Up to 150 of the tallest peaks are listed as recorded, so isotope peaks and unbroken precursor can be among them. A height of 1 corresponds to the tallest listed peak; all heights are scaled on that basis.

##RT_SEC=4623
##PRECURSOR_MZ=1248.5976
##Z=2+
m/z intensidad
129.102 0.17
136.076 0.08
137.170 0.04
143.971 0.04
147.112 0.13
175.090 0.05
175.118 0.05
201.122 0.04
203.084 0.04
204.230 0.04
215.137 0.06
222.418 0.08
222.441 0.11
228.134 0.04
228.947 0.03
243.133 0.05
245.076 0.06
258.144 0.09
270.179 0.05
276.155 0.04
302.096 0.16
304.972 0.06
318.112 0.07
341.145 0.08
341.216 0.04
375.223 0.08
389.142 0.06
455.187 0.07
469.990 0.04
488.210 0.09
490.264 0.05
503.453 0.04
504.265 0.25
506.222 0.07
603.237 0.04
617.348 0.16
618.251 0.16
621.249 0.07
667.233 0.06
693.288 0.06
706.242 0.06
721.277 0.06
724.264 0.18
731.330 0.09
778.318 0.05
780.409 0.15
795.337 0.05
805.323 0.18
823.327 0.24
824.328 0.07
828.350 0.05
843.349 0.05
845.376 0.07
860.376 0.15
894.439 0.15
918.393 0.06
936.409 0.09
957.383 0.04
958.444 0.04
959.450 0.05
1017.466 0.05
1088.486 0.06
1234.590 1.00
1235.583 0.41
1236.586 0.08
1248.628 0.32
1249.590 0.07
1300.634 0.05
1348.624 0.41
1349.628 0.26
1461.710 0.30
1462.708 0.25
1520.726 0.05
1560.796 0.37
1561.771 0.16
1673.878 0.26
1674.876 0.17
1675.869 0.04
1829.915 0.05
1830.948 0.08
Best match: AMDEGYGVIVLNPNENYIEVEK (99%)
Mods: none; Monoisotopic mass: 2495.1890 Da; Precursor mass error: -3.3 ppm; Intensity explained: 74%; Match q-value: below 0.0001; Protein: Cotranscriptional regulator ARB2A (Arb2a, Q3TNH5); Organism: Mus musculus; Stretches of unproven order: A1-M2, E4-Y6, P13-E15
Fragment matches: 147.112 (y1 +K), 276.155 (y2 +E), 375.223 (y3 +V), 504.265 (y4 +E), 617.348 (y5 +I), 780.409 (y6 +Y), 894.439 (y7 +N), 1234.590 (y10 +PNE), 1348.624 (y11 +N), 1461.710 (y12 +L), 1560.796 (y13 +V), 1673.878 (y14 +I), 203.084 (b2 +AM), 318.112 (b3 +D), 667.233 (b6 +EGY), 724.264 (b7 +G), 823.327 (b8 +V), 936.409 (b9 +I), 129.102 (y1-H2O), 258.144 (y2-H2O), 706.242 (b7-H2O), 805.323 (b8-H2O), 918.393 (b9-H2O), 1017.466 (b10-H2O), 175.090 (a2), 795.337 (a8), 215.137 (internal IE-CO), 228.134 (internal LN), 243.133 (internal IE), 245.076 (internal DE), 270.179 (internal GVI), 302.096 (internal DEG), 341.145 (internal PNE), 455.187 (internal NPNE), 618.251 (internal PNENY), 731.330 (internal PNENYI), 136.076 (immonium Y), 824.328 (b8 M+1), 1235.583 (y10 M+1), 1236.586 (y10 M+2), 1349.628 (y11 M+1), 1462.708 (y12 M+1), 1674.876 (y14 M+1), 1675.869 (y14 M+2)

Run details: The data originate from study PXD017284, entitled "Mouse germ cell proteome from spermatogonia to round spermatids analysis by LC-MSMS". This sample is of Mus musculus origin. Conditions of this sample: material: male germ cells; fraction: fraction 1. Digestion protease: trypsin. Acquisition: HCD on Q Exactive HF.